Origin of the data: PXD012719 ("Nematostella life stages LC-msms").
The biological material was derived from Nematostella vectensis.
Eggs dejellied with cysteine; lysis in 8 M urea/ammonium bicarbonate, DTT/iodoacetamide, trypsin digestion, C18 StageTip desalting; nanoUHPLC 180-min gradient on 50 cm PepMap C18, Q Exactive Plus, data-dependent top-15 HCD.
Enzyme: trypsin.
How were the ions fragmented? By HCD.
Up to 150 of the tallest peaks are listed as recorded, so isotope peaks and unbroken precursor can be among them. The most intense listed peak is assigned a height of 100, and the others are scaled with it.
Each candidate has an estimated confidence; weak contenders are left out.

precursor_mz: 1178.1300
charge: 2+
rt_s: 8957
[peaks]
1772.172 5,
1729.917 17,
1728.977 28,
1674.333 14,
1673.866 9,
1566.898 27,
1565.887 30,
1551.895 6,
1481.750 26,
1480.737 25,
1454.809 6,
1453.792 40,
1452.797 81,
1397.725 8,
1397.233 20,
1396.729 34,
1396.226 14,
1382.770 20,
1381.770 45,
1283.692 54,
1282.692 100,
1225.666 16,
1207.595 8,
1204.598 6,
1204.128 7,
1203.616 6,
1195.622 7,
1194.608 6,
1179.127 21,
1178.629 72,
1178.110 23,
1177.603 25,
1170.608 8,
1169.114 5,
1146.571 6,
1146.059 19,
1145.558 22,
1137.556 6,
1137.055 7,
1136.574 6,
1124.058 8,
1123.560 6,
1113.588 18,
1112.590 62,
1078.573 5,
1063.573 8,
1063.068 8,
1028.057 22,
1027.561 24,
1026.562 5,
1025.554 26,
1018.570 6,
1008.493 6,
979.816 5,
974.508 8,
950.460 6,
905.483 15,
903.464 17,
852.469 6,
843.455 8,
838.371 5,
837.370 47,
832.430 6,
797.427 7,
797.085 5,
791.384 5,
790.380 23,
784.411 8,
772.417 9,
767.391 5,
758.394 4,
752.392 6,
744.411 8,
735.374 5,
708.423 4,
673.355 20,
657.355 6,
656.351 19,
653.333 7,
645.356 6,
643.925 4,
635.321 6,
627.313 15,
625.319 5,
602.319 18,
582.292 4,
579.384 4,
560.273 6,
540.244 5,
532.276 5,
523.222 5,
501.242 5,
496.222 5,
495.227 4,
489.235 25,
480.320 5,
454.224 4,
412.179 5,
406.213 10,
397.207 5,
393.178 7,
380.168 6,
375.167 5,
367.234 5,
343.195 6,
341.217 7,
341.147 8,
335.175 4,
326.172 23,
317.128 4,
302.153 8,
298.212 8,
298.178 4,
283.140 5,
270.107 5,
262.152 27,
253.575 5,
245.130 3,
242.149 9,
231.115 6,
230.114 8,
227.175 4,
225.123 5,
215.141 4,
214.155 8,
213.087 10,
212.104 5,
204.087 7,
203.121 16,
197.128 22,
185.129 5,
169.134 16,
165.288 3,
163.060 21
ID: MVAPDLYIAVGISGAIQHLAGMK
ID confidence: 99%
Formula: C106H175N27O29S2
Monoisotopic mass: 2354.2490 Da
Matched intensity: 49%
Cleavages seen: 14 of 22
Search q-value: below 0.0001
Source protein: Electron transfer flavoprotein subunit alpha (NEMVEDRAFT_v1g181047, A7RR94)
Residues: 277-299
Neutral mass: 2354.245 Da
Peaks accounted for: int(IA) (185.129), a2 (203.121), int(PD) (213.087), int(IQ-CO) (214.155), int(IQ) (242.149), b3 (302.153), int(PDL) (326.172), y3 (335.175), int(IAVG) (341.217), int(APDL) (397.207), y4 (406.213), int(PDLY) (489.235), b5-H2O (496.222), int(PDLYI) (602.319), b6 (627.313), y6 (656.351), y6 isotope (657.355), int(PDLYIA) (673.355), y7-NH3 (767.391), y7 (784.411), b7 (790.380), b7 isotope (791.384), b8 (903.464), b9 (974.508), y20-H2O²⁺ (1018.570), y10 (1025.554), y10 isotope (1026.562), y20²⁺ (1027.561), y20²⁺ isotope (1028.057), y21²⁺ (1063.068), y21²⁺ isotope (1063.573), y11 (1112.590), y11 isotope (1113.588), prec-H2O²⁺ (1169.114), y12 (1225.666), y13 (1282.692), y13 isotope (1283.692), y14 (1381.770), y14 isotope (1382.770), y15 (1452.797), y15 isotope (1453.792), y16 (1565.887), y16 isotope (1566.898)